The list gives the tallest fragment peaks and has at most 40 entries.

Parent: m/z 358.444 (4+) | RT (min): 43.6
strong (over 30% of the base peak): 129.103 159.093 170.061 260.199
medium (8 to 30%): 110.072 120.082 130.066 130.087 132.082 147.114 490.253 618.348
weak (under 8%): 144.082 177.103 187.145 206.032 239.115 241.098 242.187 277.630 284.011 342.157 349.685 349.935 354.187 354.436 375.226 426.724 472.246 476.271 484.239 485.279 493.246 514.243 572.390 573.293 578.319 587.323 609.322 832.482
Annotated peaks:
y_1 +K 147.114
y_2 +I 260.199
y_3 +D 375.226
y_4 +D 490.253
y_5 +K 618.348
y_7 +TI 832.482
y_8^2+ +H 485.279
y_10^2+ +GF 587.323
y_1-H2O 129.103
y_1-NH3 130.087
y_2-H2O 242.187
y_4-H2O 472.246
y_8-H2O^2+ 476.271
y_10-H2O^2+ 578.319
p-NH3^4+ 354.187
int(HT) 239.115
int(GFH) 342.157
imm H 110.072
imm F 120.082
imm W 159.093
p-NH3^4+ isotope 354.436
Proposed peptides:
1) WAGFHTIKDDIK: 99%
Molecular formula: C67H99N17O18
Calculated mass: 1429.7354 Da
Protein match: SURP and G-patch domain-containing protein 2 (SUGP2, Q8IX01)
Residues: 335-346
Species: Homo sapiens
Precursor neutral mass: 1429.747 Da
Order taken from the database: W1-A2, G3-F4, T6-I7

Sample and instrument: The sample was obtained from Homo sapiens. Protease used: trypsin. Fragmentation was done with HCD.